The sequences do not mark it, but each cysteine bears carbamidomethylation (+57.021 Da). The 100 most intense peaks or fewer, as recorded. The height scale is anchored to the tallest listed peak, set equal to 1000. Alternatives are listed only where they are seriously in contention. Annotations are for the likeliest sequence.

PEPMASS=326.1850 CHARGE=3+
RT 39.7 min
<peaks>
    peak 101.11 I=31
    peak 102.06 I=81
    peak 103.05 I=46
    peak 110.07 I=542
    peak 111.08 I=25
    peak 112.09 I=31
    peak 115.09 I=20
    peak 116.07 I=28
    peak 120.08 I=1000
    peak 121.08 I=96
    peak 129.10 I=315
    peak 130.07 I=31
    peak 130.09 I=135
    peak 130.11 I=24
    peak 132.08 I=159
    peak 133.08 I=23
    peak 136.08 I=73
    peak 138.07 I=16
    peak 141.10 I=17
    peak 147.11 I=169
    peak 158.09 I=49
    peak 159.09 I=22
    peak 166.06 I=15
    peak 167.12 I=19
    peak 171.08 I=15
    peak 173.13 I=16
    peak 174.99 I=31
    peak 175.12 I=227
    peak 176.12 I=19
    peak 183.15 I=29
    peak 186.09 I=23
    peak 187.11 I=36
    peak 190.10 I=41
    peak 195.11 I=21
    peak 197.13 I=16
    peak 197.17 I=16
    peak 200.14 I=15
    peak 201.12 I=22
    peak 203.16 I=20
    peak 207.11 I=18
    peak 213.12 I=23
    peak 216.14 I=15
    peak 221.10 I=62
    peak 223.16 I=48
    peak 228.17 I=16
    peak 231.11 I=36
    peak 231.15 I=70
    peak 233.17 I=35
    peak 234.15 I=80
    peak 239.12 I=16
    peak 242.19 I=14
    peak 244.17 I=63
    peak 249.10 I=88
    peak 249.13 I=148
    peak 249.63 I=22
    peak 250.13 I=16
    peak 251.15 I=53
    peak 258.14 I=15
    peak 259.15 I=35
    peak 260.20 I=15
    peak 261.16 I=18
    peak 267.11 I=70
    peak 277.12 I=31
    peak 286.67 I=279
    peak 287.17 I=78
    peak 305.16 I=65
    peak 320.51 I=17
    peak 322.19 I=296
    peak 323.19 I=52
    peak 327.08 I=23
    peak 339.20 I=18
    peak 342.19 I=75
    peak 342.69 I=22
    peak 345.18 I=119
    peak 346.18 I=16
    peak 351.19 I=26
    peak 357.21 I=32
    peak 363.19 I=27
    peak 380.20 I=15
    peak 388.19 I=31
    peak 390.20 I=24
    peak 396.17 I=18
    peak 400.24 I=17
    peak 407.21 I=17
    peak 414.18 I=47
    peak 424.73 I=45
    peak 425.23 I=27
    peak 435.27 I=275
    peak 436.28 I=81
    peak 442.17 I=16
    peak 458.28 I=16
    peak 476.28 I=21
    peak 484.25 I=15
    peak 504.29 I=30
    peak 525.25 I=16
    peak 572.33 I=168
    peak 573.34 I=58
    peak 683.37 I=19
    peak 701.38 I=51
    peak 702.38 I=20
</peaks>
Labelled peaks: y1 = 175.12, y2 = 322.19, y3 = 435.27, y4 = 572.33, y4++ = 286.67, y5 = 701.38, y5++ = 351.19, y6++ = 424.73, y1-NH3 = 158.09, y2-NH3 = 305.16, y5-H2O = 683.37, y5-H2O++ = 342.19, b2-NH3 = 259.15, b3-NH3 = 388.19, b4-NH3 = 525.25, a1 = 101.11, prec-NH3+++ = 320.51, int(HL-CO) = 223.16, int(LF-CO) = 233.17, int(EH-CO) = 239.12, int(EH-H2O) = 249.10, int(FE-CO) = 249.13, int(HL) = 251.15, int(LF) = 261.16, int(EH) = 267.11, int(FE) = 277.12, int(EHL) = 380.20, int(FEH-H2O) = 396.17, int(FEH) = 414.18, E immonium = 102.06, H immonium = 110.07, R-NH3 immonium = 112.09, F immonium = 120.08, H immonium isotope = 111.08, F immonium isotope = 121.08, y1 isotope = 176.12, y4++ isotope = 287.17, y2 isotope = 323.19, y5-H2O++ isotope = 342.69, y6++ isotope = 425.23, y3 isotope = 436.28, y4 isotope = 573.34, y5 isotope = 702.38
Best candidate: KFEHLFR
Reliability: firm
Mods: none; Formula: C47H69N13O10; Mass error: +4.2 ppm; Backbone bonds with an ion: 6 of 6; Organism: Candida albicans; Order taken from the database: none

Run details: The material is from Candida albicans. The sample: material: isolated mitochondria; extract: FASP trypsin digest. The protease used was trypsin. Acquired on LTQ Orbitrap Elite with HCD.